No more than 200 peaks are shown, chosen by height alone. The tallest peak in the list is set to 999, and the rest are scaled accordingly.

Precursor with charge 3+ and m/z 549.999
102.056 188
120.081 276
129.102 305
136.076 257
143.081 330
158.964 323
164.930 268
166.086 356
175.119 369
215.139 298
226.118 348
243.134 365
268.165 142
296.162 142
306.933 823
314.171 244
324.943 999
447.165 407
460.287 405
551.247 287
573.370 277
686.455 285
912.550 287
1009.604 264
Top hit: KAPQLTPPELIALTR (very likely)
PTMs: none | Chemical formula: C75H130N20O21 | Theoretical neutral mass: 1646.9719 Da | Bonds covered: 6 of 14 | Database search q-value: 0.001 | Residues whose order the peaks leave open: K1-T6, P8-E9, A12-T14
Interpreted peaks:
m/z 175.12: y(1)
m/z 460.29: y(4)
m/z 573.37: y(5)
m/z 686.46: y(6)
m/z 912.55: y(8)
m/z 1009.60: y(9)
m/z 296.16: int TPP
m/z 102.06: imm E

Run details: Sample source (organism): Equus caballus. Sample details: material: superficial digital flexor tendon interfascicular matrix; time: foetus (6-9 months gestation). Peptides were generated by digestion with trypsin. For these measurements the instrument was Q Exactive.